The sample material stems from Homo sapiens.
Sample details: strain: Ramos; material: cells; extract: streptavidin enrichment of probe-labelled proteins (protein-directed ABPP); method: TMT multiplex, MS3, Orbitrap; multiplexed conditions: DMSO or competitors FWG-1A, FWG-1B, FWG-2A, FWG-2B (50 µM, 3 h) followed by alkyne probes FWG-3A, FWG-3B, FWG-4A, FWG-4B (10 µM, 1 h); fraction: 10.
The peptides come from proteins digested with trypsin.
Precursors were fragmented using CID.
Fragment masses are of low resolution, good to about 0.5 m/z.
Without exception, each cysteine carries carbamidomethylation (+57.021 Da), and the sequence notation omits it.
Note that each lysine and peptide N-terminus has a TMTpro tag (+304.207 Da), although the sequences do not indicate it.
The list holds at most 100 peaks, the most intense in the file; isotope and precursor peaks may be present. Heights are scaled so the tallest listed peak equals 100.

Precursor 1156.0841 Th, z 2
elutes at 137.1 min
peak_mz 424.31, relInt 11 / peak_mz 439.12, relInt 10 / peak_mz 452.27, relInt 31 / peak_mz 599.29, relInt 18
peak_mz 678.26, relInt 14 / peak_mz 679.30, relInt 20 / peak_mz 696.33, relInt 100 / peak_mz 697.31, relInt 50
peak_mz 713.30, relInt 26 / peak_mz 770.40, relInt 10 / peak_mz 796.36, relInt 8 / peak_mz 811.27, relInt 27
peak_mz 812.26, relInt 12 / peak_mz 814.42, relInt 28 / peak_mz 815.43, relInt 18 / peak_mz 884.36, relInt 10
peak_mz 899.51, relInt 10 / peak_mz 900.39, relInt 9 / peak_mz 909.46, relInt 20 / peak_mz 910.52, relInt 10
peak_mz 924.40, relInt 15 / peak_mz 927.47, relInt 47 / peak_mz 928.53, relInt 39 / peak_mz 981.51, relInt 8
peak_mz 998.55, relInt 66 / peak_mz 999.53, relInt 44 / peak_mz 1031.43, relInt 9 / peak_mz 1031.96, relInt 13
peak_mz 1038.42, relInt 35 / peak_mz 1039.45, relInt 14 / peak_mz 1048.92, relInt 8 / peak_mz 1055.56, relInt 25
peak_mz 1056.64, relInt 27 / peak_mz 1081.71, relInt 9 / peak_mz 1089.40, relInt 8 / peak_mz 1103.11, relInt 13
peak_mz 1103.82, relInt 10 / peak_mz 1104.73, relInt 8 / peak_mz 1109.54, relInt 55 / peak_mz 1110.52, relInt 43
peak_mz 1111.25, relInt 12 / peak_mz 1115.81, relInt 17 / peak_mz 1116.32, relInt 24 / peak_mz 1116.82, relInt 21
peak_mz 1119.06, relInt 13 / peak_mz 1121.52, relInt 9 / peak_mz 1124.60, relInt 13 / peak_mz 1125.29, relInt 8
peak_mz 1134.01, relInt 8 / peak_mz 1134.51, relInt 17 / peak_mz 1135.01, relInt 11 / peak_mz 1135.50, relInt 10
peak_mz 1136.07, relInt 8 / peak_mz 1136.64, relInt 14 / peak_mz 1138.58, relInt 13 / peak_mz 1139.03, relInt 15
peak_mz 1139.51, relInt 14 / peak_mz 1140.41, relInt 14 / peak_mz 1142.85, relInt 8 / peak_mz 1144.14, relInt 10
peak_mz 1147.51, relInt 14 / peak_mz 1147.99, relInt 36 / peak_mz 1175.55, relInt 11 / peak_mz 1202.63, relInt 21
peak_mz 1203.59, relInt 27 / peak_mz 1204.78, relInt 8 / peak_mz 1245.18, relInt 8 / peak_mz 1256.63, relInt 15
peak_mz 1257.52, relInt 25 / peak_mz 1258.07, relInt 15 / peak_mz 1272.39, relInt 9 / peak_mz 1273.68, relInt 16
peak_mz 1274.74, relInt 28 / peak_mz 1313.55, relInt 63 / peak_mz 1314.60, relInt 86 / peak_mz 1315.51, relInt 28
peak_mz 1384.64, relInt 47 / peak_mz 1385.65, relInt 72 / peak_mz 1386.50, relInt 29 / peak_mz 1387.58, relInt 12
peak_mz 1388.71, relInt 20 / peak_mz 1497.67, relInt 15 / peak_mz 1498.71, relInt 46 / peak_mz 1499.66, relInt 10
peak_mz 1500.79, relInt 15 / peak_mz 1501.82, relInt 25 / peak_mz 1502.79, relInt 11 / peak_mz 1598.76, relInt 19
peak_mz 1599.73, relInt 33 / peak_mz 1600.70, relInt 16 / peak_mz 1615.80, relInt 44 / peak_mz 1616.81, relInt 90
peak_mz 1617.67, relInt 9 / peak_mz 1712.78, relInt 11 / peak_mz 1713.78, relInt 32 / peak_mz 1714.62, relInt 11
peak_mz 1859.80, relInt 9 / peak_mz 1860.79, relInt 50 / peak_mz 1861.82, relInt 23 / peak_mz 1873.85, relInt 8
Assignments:
439.12 → y3
696.33 → y5
811.27 → y6
924.40 → y7
1038.42 → y8
1109.54 → y9
1313.55 → y11
1384.64 → y12
1497.67 → y13
1598.76 → y14
1712.78 → y15
1859.80 → y16
452.27 → b1
599.29 → b2
713.30 → b3
814.42 → b4
927.47 → b5
998.55 → b6
1055.56 → b7
1202.63 → b8
1273.68 → b9
1500.79 → b11
1615.80 → b12
678.26 → y5-H2O
679.30 → y5-NH3
796.36 → b4-H2O
909.46 → b5-H2O
981.51 → b6-NH3
424.31 → a1
899.51 → a5
1256.63 → y10 or b9-NH3
1147.99 → precursor-NH3 2+
697.31 → y5 isotope
812.26 → y6 isotope
815.43 → b4 isotope
999.53 → b6 isotope
1039.45 → y8 isotope
1110.52 → y9 isotope
Leading candidate: FFNTLAGFANIDQETYR [99%]
PTMs: only the fixed ones | Molecular formula: C100[13C]7H156N24[15N]2O31 | Matched intensity: 47% | Bond coverage: 13 of 16 | Organism: Homo sapiens | Observed mass: 2310.154 Da | Stretches of unproven order: Q13-E14, T15-R17